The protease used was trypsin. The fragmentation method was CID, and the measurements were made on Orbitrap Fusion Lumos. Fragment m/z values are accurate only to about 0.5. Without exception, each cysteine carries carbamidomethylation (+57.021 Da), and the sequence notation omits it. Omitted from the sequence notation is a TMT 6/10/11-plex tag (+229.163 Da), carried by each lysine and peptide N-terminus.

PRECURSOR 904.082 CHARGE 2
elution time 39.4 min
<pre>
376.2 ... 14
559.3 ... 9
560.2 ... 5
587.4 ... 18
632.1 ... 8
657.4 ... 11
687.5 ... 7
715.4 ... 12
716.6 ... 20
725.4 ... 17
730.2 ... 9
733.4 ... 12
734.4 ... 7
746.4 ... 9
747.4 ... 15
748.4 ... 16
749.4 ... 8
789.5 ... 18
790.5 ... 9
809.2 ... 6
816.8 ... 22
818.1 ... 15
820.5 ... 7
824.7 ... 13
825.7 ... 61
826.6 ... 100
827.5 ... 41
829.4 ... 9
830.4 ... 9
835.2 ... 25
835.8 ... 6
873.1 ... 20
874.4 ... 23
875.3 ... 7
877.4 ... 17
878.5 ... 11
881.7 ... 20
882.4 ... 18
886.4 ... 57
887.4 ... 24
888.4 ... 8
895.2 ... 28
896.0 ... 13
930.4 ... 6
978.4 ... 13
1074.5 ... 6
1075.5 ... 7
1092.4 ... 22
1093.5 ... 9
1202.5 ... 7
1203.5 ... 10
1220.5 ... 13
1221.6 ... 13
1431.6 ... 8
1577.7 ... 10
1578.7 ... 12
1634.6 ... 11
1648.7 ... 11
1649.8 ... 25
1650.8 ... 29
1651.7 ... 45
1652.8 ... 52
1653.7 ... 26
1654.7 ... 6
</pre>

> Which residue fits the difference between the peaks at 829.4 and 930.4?
The residue matching the gap of 101.0 is threonine (T), residue mass 101.0.

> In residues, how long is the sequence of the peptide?
The peptide is 8 residues long.

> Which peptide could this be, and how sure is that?
KQNTGSKK
Certainty: 0.99
Other contenders: nothing close

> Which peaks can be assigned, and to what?
y1 at 376.2, a1 at 559.3, b1 at 587.4, a2 at 687.5, b2 or y2-18 at 715.4, b7^2 or y2-17 at 716.6, y2 at 733.4, y2+i at 734.4, y3 at 820.5, b3 at 829.4, y4 at 877.4, y4+i at 878.5, p-18^2 at 895.2, b4 at 930.4, y5 at 978.4, y6-17 at 1075.5, y6 at 1092.4, y6+i at 1093.5, y7-18 at 1202.5, y7-17 at 1203.5, y7 at 1220.5, b7 at 1431.6

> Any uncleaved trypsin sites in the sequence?
Yes, 2; the enzyme did not cut after K1 and K7.

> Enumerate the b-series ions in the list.
b1, b3, b4 and b7.

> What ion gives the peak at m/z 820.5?
Assignment for m/z 820.5: y3, i.e. the last 3 residues (SKK), charge 1+.

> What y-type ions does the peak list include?
y1, y2, y3, y4, y5, y6 and y7.